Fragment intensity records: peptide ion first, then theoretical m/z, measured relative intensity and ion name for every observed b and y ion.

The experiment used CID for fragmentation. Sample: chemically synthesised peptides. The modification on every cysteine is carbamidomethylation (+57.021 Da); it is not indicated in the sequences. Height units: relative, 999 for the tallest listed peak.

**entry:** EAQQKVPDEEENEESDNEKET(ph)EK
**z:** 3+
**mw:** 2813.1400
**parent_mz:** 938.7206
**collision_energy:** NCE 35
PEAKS
1) 276.155:20 <y2>
2) 329.146:10 <b3>
3) 422.178:30 <y6^2+>
4) 457.204:90 <b4>
5) 479.200:70 <y7^2+>
6) 513.249:20 <b9^2+>
7) 536.713:10 <y8^2+>
8) 577.770:20 <b10^2+>
9) 580.229:50 <y9^2+>
10) 585.299:90 <b5>
11) 586.212:110 <y4>
12) 642.291:10 <b11^2+>
13) 644.751:40 <y10^2+>
14) 684.367:519 <b6>
15) 699.313:30 <b12^2+>
16) 709.272:20 <y11^2+>
17) 714.307:120 <y5>
18) 763.834:60 <b13^2+>
19) 766.293:110 <y12^2+>
20) 781.420:90 <b7>
21) 828.355:70 <b14^2+>
22) 830.815:40 <y13^2+>
23) 843.350:70 <y6>
24) 871.871:70 <b15^2+>
25) 896.447:220 <b8>
26) 929.385:110 <b16^2+>
27) 957.392:80 <y7>
28) 959.857:100 <y15^2+>
29) 986.406:40 <b17^2+>
30) 1017.371:639 <y16^2+>
31) 1025.490:50 <b9>
32) 1050.927:50 <b18^2+>
33) 1065.897:999 <y17^2+>
34) 1072.419:50 <y8>
35) 1115.431:390 <y18^2+>
36) 1154.532:90 <b10>
37) 1159.451:180 <y9>
38) 1179.479:300 <y19^2+>
39) 1243.508:20 <y20^2+>
40) 1283.575:70 <b11>
41) 1288.494:60 <y10>
42) 1334.525:140 <b22^2+>
43) 1397.618:20 <b12>
44) 1417.537:50 <y11>
45) 1526.661:40 <b13>
46) 1531.580:10 <y12>
47) 1655.703:40 <b14>
48) 1857.762:40 <b16>
END

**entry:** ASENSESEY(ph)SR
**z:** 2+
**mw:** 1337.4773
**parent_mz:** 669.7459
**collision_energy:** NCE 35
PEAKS
1) 262.151:80 <y2>
2) 288.119:20 <b3>
3) 402.162:60 <b4>
4) 425.653:10 <y6^2+>
5) 469.169:30 <y7^2+>
6) 489.194:80 <b5>
7) 505.181:290 <y3>
8) 526.190:80 <y8^2+>
9) 590.711:220 <y9^2+>
10) 618.237:280 <b6>
11) 634.223:470 <y4>
12) 705.269:60 <b7>
13) 721.255:999 <y5>
14) 834.311:50 <b8>
15) 850.298:200 <y6>
16) 937.330:350 <y7>
17) 1051.373:290 <y8>
18) 1077.341:50 <b9>
19) 1164.373:120 <b10>
END

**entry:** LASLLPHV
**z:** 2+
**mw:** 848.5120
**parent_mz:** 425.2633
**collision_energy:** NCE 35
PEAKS
1) 185.128:360 <b2>
2) 233.145:10 <y4^2+>
3) 255.145:30 <y2>
4) 272.160:70 <b3>
5) 333.203:90 <y6^2+>
6) 352.198:260 <y3>
7) 366.724:130 <b7^2+>
8) 368.721:40 <y7^2+>
9) 385.245:90 <b4>
10) 465.282:230 <y4>
11) 498.329:130 <b5>
12) 578.366:100 <y5>
13) 665.398:999 <y6>
14) 732.440:40 <b7>
15) 736.435:70 <y7>
END

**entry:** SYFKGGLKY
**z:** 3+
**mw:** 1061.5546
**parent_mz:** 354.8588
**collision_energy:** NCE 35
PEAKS
1) 182.081:20 <y1>
2) 251.103:140 <b2>
3) 398.171:30 <b3>
4) 406.737:999 <y7^2+>
5) 488.269:200 <y8^2+>
6) 537.303:60 <y5>
END

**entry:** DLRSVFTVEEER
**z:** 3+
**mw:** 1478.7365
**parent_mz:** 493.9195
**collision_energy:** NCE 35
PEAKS
1) 175.119:60 <y1>
2) 217.106:20 <y3^2+>
3) 229.118:40 <b2>
4) 281.627:60 <y4^2+>
5) 286.164:50 <b5^2+>
6) 304.162:120 <y2>
7) 331.161:250 <y5^2+>
8) 359.698:130 <b6^2+>
9) 381.685:180 <y6^2+>
10) 410.222:260 <b7^2+>
11) 433.204:310 <y3>
12) 455.219:160 <y7^2+>
13) 459.756:609 <b8^2+>
14) 472.251:160 <b4>
15) 524.277:230 <b9^2+>
16) 548.269:30 <y9^2+>
17) 562.247:999 <y4>
18) 571.320:110 <b5>
19) 588.798:90 <b10^2+>
20) 626.320:120 <y10^2+>
21) 653.320:50 <b11^2+>
22) 661.315:200 <y5>
23) 718.388:170 <b6>
24) 762.363:110 <y6>
25) 819.436:160 <b7>
26) 909.431:20 <y7>
27) 918.504:60 <b8>
END

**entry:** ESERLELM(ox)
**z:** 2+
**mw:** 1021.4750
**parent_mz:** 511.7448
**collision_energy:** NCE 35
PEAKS
1) 166.053:591 <y1>
2) 217.082:21 <b2>
3) 279.137:999 <y2>
4) 346.124:21 <b3>
5) 372.680:21 <b6^2+>
6) 403.707:75 <y6^2+>
7) 408.180:118 <y3>
8) 429.222:75 <b7^2+>
9) 447.223:64 <y7^2+>
10) 502.226:817 <b4>
11) 521.264:43 <y4>
12) 615.310:86 <b5>
13) 677.365:64 <y5>
14) 744.352:419 <b6>
15) 806.408:54 <y6>
16) 857.436:526 <b7>
17) 893.440:11 <y7>
END

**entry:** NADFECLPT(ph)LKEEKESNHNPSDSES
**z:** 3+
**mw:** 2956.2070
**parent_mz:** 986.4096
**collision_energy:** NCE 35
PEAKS
1) 301.114:46 <b3>
2) 322.124:11 <y3>
3) 436.673:23 <y8^2+>
4) 437.151:57 <y4>
5) 448.183:103 <b4>
6) 524.183:23 <y5>
7) 537.210:34 <y10^2+>
8) 577.225:161 <b5>
9) 621.236:356 <y6>
10) 665.779:103 <y12^2+>
11) 685.297:23 <b11^2+>
12) 730.300:115 <y13^2+>
13) 735.279:195 <y7>
14) 737.256:57 <b6>
15) 749.818:11 <b12^2+>
16) 794.822:195 <y14^2+>
17) 814.339:80 <b13^2+>
18) 850.340:356 <b7>
19) 858.869:459 <y15^2+>
20) 872.338:80 <y8>
21) 878.387:46 <b14^2+>
22) 915.411:505 <y16^2+>
23) 942.908:482 <b15^2+>
24) 1005.918:999 <y17^2+>
25) 1043.445:46 <b17^2+>
26) 1054.444:367 <y18^2+>
27) 1073.413:103 <y10>
28) 1110.986:333 <y19^2+>
29) 1111.975:264 <b18^2+>
30) 1168.996:471 <b19^2+>
31) 1191.002:299 <y20^2+>
32) 1202.456:92 <y11>
33) 1217.523:69 <b20^2+>
34) 1241.491:34 <b10>
35) 1255.523:276 <y21^2+>
36) 1261.039:69 <b21^2+>
37) 1318.552:310 <b22^2+>
38) 1329.057:574 <y22^2+>
39) 1330.551:207 <y12>
40) 1369.586:46 <b11>
41) 1386.571:563 <y23^2+>
42) 1422.089:11 <y24^2+>
43) 1459.593:34 <y13>
44) 1498.628:34 <b12>
45) 1588.636:23 <y14>
46) 1627.671:34 <b13>
47) 1716.731:34 <y15>
END

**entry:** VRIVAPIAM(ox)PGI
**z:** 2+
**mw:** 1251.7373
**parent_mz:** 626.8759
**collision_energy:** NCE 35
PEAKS
1) 256.177:10 <b2>
2) 286.176:450 <y3>
3) 369.261:20 <b3>
4) 410.774:10 <b8^2+>
5) 433.212:70 <y4>
6) 468.329:120 <b4>
7) 484.292:90 <b9^2+>
8) 504.249:50 <y5>
9) 532.818:30 <b10^2+>
10) 539.366:250 <b5>
11) 561.329:450 <b11^2+>
12) 577.342:30 <y11^2+>
13) 617.333:140 <y6>
14) 714.385:210 <y7>
15) 749.503:110 <b7>
16) 785.423:100 <y8>
17) 820.540:130 <b8>
18) 884.491:20 <y9>
19) 967.576:999 <b9>
20) 997.575:20 <y10>
21) 1064.629:10 <b10>
22) 1121.650:30 <b11>
END

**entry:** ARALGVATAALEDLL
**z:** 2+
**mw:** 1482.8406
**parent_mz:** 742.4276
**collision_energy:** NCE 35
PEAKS
1) 228.146:20 <b2>
2) 245.186:50 <y2>
3) 299.183:20 <b3>
4) 360.213:30 <y3>
5) 406.243:10 <b9^2+>
6) 412.267:80 <b4>
7) 441.761:30 <b10^2+>
8) 469.288:30 <b5>
9) 489.255:100 <y4>
10) 498.303:140 <b11^2+>
11) 562.825:100 <b12^2+>
12) 568.357:330 <b6>
13) 602.340:160 <y5>
14) 620.338:999 <b13^2+>
15) 639.394:190 <b7>
16) 673.377:130 <y6>
17) 676.880:779 <b14^2+>
18) 706.909:10 <y14^2+>
19) 811.478:350 <b9>
20) 845.461:80 <y8>
21) 882.516:420 <b10>
22) 916.499:140 <y9>
23) 995.600:370 <b11>
24) 1072.589:50 <y11>
25) 1124.642:200 <b12>
26) 1185.672:10 <y12>
27) 1239.669:210 <b13>
28) 1256.710:30 <y13>
29) 1352.753:10 <b14>
END

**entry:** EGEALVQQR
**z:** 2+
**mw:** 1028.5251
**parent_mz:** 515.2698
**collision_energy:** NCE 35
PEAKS
1) 175.119:40 <y1>
2) 303.178:210 <y2>
3) 316.114:40 <b3>
4) 357.716:30 <y6^2+>
5) 387.151:30 <b4>
6) 422.238:30 <y7^2+>
7) 431.236:879 <y3>
8) 500.235:150 <b5>
9) 530.305:999 <y4>
10) 599.304:120 <b6>
11) 643.389:280 <y5>
12) 714.426:160 <y6>
13) 727.362:40 <b7>
14) 855.421:20 <b8>
END

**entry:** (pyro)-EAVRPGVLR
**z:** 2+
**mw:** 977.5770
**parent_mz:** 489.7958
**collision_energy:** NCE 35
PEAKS
1) 175.119:180 <y1>
2) 271.176:120 <y5^2+>
3) 282.145:30 <b3>
4) 288.203:70 <y2>
5) 349.227:20 <y6^2+>
6) 387.271:20 <y3>
7) 398.761:40 <y7^2+>
8) 438.246:340 <b4>
9) 444.293:70 <y4>
10) 541.346:999 <y5>
11) 592.320:60 <b6>
12) 691.389:320 <b7>
13) 804.473:410 <b8>
END

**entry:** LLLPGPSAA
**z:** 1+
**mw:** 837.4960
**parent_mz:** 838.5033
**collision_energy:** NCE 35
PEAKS
1) 345.177:50 <y4>
2) 402.198:10 <y5>
3) 499.251:999 <y6>
4) 612.335:200 <y7>
5) 678.419:10 <b7>
6) 749.456:100 <b8>
END